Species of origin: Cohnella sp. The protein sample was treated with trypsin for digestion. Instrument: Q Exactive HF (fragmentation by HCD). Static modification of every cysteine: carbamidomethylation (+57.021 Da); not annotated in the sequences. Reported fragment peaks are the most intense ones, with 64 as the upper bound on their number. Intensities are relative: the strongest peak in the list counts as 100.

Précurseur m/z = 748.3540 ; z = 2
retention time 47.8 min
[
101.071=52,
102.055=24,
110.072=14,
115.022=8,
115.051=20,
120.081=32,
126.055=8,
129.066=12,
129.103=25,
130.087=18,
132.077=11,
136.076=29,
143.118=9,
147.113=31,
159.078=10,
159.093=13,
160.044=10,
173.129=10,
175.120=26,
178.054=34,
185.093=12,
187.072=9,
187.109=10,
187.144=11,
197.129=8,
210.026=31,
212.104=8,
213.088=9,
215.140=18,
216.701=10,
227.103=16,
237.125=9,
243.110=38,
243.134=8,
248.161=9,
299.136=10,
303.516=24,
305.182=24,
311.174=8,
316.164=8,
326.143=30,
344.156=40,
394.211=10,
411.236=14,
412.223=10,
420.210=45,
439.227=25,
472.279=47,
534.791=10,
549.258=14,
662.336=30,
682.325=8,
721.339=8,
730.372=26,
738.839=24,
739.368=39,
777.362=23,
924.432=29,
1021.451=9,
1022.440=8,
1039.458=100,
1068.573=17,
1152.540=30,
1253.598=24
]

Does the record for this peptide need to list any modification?
Yes. Reportable: deamidation on N11.

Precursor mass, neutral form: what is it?
1494.693 Da, where the mass equals 2 times (m/z − 1.00728).

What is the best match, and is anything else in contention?
GGQTIDFDLEN(+0.98)GTK
Chance of being right: 99%
Competing matches: nothing close

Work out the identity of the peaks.
Imm-Q (101.07), Imm-E (102.06), b2 (115.05), Imm-F (120.08), y1-H2O (129.10), y1-NH3 (130.09), y1 (147.11), int. GT (159.08), int. TI-CO (187.14), int. TI-H2O (197.13), int. TI (215.14), b3 (243.11), int. LE (243.13), y2 (248.16), y3 (305.18), a4 (316.16), b4-H2O (326.14), b4 (344.16), y4 (420.21), b5-H2O (439.23), y5 (549.26), y6 (662.34), y12-H2O 2+ (682.33), y7 (777.36), y8 (924.43), y9-H2O (1021.45), y9-NH3 (1022.44), y9 (1039.46), y10 (1152.54), y11 (1253.60)

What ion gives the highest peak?
The peak at m/z 1039.458 is the ion y9, which here means the last 9 residues (DFDLENGTK), charge 1+.